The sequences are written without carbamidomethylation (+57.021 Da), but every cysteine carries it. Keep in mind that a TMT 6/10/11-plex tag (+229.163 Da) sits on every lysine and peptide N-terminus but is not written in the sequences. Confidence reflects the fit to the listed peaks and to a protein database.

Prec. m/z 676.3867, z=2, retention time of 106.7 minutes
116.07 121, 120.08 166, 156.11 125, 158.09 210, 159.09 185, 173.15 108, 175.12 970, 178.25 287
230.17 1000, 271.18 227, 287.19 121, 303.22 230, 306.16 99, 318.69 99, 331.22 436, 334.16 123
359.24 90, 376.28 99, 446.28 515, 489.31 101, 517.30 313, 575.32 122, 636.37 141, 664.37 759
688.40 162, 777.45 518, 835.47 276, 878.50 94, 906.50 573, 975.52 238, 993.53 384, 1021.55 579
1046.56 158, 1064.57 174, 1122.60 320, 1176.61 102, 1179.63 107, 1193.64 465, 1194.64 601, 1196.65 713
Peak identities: 230.17 is tag ion; 175.12 is y1+; 664.37 is b3+; 1021.55 is y8+; 906.50 is b5+; 777.45 is b4+; 446.28 is y4+; 331.22 is b1+; 993.53 is b6+; 517.30 is b2+; 835.47 is y7+; 975.52 is b6-H2O+; 303.22 is a1+; 271.18 is y2-NH3+; 158.09 is y1-NH3+; 159.09 is imm. W; 1064.57 is b7+; 120.08 is imm. F; 688.40 is y6+; 1046.56 is b7-H2O+; 636.37 is a3+; 334.16 is internal WF; 575.32 is y5+; 489.31 is a2+; 306.16 is internal WF-CO; 878.50 is a5+; 359.24 is y3+
Interpretation: TWFLESALR, very strong, 99%
PTMs: only the fixed ones; Molecular formula: C61[13C]4H99N14[15N]O16; Calculated mass: 1350.7499 Da; Precursor mass error: +6.6 ppm; Matched intensity: 73%; Cleavages seen: 8 of 8; Protein: TIGR02678 family protein (Dhaf_2034, B8FRF6); Location: 212-220; Species: Desulfitobacterium hafniense; Measured neutral mass: 1350.759 Da; Order taken from the database: none

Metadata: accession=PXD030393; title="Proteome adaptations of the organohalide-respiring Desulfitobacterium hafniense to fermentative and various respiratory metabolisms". The biological material was derived from Desulfitobacterium hafniense DCB-2. Proteins were subjected to digestion with trypsin. MS2 spectra: HCD, acquired on Orbitrap Fusion Lumos.